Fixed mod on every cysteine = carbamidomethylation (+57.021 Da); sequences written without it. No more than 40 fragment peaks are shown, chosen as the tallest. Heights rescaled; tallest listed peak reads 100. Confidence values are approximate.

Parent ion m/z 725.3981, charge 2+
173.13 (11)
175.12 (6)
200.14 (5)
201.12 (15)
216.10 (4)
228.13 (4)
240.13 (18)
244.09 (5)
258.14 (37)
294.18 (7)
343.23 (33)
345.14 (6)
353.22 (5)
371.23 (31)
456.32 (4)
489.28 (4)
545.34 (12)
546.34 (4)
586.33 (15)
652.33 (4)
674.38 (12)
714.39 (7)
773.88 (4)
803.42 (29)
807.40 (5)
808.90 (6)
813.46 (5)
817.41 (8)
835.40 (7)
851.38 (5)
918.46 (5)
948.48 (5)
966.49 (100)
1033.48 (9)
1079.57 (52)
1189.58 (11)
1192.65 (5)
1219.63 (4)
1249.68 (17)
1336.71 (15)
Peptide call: ISGLIYEETRGVL
Est. probability: 99%
Molecular formula: C65H108N16O21; Calculated monoisotopic mass: 1448.7875 Da; Precursor mass error: -4.0 ppm; Matched intensity: 74%; Backbone bonds with an ion: 9 of 12; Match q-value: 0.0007; Neutral mass: 1448.782 Da; Peptide ends: one end was not made by the enzyme; Residues the ladder does not order: T9-G11, V12-L13
Peak assignments:
173.13 (11) [a2]
175.12 (6) [none]
200.14 (5) [none]
201.12 (15) [b2]
216.10 (4) [none]
228.13 (4) [none]
240.13 (18) [b3-H2O]
244.09 (5) [none]
258.14 (37) [b3]
294.18 (7) [none]
343.23 (33) [a4]
345.14 (6) [none]
353.22 (5) [b4-H2O]
371.23 (31) [b4]
456.32 (4) [none]
489.28 (4) [none]
545.34 (12) [y5]
546.34 (4) [none]
586.33 (15) [none]
652.33 (4) [none]
674.38 (12) [y6]
714.39 (7) [none]
773.88 (4) [none]
803.42 (29) [y7]
807.40 (5) [none]
808.90 (6) [none]
813.46 (5) [none]
817.41 (8) [none]
835.40 (7) [none]
851.38 (5) [none]
918.46 (5) [none]
948.48 (5) [y8-H2O]
966.49 (100) [y8]
1033.48 (9) [none]
1079.57 (52) [y9]
1189.58 (11) [none]
1192.65 (5) [y10]
1219.63 (4) [b11]
1249.68 (17) [y11]
1336.71 (15) [y12]

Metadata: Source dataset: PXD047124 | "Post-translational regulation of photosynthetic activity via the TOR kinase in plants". The sample was obtained from Nicotiana benthamiana. Agroinfiltrated leaves; biotin-labelled proteins enriched on streptavidin beads, or GFP-fusions immunoprecipitated with anti-GFP nanobody beads; on-bead or S-trap trypsin digestion; C18 nanoLC, Q Exactive Plus positive mode, top-10 DDA. Enzymatic digestion was performed using trypsin. For these spectra the fragmentation method was HCD.